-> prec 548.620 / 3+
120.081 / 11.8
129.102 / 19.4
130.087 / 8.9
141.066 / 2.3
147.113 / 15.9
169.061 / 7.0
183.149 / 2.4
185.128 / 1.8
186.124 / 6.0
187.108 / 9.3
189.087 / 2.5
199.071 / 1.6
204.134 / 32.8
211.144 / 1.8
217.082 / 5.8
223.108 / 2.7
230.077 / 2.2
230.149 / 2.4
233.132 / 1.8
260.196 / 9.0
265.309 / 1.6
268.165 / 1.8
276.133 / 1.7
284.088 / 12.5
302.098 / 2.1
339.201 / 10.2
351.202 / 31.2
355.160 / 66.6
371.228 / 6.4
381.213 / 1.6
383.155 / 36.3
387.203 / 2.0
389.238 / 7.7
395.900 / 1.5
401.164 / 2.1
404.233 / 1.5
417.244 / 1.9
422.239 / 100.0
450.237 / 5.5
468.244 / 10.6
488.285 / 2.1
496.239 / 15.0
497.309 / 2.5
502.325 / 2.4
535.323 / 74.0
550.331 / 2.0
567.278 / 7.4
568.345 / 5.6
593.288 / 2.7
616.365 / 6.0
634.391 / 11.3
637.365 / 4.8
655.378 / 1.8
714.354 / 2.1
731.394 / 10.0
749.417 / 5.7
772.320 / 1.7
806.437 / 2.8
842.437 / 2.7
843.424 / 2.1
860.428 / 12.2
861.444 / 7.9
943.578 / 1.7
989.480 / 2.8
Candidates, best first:
1) KTPLGASEEDNIEIK	0.99
Modifications: none; Backbone bonds with an ion: 11 of 14; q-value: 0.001; Protein match: Serine--tRNA ligase (serS, Q9ZJD9); Position in protein: 112-126; Precursor neutral mass: 1642.838 Da
Fragment assignments: {"y1-H2O": 129.102, "y1-NH3": 130.087, "y1": 147.113, "b2": 230.149, "y2": 260.196, "y3-H2O": 371.228, "y3": 389.238, "b5": 497.309, "y4": 502.325, "b6-H2O": 550.331, "b6": 568.345, "y5": 616.365, "b7-H2O": 637.365, "b7": 655.378, "y6": 731.394, "y7": 860.428, "y8": 989.480}

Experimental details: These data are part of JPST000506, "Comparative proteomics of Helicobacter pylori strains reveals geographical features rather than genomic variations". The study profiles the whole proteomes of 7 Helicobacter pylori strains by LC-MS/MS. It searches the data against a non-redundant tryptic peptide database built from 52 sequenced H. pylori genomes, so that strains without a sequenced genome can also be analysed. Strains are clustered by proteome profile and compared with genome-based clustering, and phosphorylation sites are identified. Sample conditions: organism: Helicobacter pylori. Proteins were digested with trypsin.